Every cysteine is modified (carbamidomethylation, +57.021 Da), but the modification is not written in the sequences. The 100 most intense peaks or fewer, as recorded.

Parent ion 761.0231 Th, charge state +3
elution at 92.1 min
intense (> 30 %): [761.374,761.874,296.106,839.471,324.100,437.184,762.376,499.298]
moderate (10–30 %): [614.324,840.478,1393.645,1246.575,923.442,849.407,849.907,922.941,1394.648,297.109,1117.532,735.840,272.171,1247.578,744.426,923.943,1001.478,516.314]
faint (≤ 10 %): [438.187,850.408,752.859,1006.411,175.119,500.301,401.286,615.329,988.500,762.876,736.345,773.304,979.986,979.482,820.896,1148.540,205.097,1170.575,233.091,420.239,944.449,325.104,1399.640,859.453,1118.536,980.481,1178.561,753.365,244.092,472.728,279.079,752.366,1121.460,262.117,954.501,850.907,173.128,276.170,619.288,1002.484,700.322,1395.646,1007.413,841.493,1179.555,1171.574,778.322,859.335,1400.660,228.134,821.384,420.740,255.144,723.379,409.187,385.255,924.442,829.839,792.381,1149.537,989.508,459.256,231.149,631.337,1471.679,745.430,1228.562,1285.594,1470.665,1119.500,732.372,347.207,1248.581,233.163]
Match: CYLFGGLANDSEDPKN[Deamidated]NIPR, high, 95%
Calculated monoisotopic mass: 2280.0481 Da
Species: Homo sapiens
Measured neutral mass: 2280.047 Da
Residues the ladder does not order: C1-Y2, S11-E12, P14-K15
Matched peaks: y1 = 175.119; y2 = 272.171; y3 = 385.255; y4 = 499.298; y5 = 614.324; y7 = 839.471; y7^2+ = 420.239; y8 = 954.501; y10 = 1170.575; y11 = 1285.594; y12 = 1399.640; y12^2+ = 700.322; y13 = 1470.665; y13^2+ = 735.840; y14^2+ = 792.381; y15^2+ = 820.896; y16^2+ = 849.407; y17^2+ = 922.941; y18^2+ = 979.482; b2 = 324.100; b3 = 437.184; y2-NH3 = 255.144; a2 = 296.106; a3 = 409.187; internal FG = 205.097; internal NI = 228.134; internal FGG = 262.117; a2 isotope = 297.109; b2 isotope = 325.104; y7^2+ isotope = 420.740; b3 isotope = 438.187; y4 isotope = 500.301; y5 isotope = 615.329; y13^2+ isotope = 736.345; y7 isotope = 840.478; y16^2+ isotope = 849.907; y16^2+ 2nd isotope = 850.408; y16^2+ 3rd isotope = 850.907; y17^2+ isotope = 923.442; y17^2+ 2nd isotope = 923.943; y17^2+ 3rd isotope = 924.442; y18^2+ isotope = 979.986; y18^2+ 2nd isotope = 980.481; y10 isotope = 1171.574; y13 isotope = 1471.679

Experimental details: Taxonomy: Homo sapiens. The sample: strain: K562; treatment: none (nuclear proteome); extract: nuclear extract, FASP digest; method: label-free, SAX fractionation; fraction: SAX pH 3. Proteolysis was carried out with trypsin. Fragmentation by HCD.